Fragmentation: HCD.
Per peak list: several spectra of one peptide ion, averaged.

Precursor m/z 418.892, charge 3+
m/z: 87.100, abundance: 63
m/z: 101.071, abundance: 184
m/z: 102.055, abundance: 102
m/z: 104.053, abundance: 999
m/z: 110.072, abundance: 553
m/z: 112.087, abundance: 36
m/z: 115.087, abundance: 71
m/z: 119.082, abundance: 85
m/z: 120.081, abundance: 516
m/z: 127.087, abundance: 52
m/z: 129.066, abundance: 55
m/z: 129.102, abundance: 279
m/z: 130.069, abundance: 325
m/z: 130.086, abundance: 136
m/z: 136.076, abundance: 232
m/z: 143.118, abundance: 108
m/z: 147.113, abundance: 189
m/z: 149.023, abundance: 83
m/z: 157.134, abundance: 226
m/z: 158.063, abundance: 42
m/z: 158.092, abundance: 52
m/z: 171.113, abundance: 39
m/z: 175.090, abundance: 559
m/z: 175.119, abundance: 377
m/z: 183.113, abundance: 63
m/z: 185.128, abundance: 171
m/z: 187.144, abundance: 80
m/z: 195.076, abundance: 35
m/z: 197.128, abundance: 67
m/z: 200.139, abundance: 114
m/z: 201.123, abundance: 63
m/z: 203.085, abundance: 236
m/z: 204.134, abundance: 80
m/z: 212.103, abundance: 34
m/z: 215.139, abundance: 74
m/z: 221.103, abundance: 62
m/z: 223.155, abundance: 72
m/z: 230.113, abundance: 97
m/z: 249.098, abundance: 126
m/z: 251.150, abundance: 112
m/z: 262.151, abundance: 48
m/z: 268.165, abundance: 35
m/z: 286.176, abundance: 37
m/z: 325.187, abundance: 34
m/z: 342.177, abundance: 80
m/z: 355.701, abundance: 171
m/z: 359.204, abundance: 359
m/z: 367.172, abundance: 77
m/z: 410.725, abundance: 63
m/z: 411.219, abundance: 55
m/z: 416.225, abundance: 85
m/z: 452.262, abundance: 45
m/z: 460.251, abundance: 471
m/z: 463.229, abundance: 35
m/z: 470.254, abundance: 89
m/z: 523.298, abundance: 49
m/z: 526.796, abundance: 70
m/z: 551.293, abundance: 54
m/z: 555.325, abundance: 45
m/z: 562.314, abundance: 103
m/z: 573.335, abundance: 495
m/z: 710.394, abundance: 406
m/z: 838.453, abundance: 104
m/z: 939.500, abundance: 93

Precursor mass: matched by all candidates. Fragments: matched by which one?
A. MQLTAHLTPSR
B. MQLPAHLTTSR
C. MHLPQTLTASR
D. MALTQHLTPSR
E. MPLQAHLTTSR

Option D, MALTQHLTPSR.

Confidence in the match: secure
Matched peaks: 101.071 Q immonium, 104.053 M immonium, 110.072 H immonium, 112.087 R-NH3 immonium, 157.134 int AL-CO, 158.092 y1-NH3, 175.090 a2, 175.119 y1, 185.128 int AL, 187.144 int LT-CO, 197.128 int LT-H2O, 203.085 b2, 212.103 int TQ-H2O, 215.139 int LT, 223.155 int HL-CO, 230.113 int TQ, 251.150 int HL, 262.151 y2, 268.165 int ALT-H2O, 286.176 int ALT, 342.177 y3-NH3, 355.701 y6²⁺, 359.204 y3, 367.172 int TQH, 410.725 y7-H2O²⁺, 411.219 y7-NH3²⁺, 460.251 y4, 470.254 y8²⁺, 526.796 y9²⁺, 555.325 y5-H2O, 562.314 y10²⁺, 573.335 y5, 710.394 y6, 838.453 y7, 939.500 y8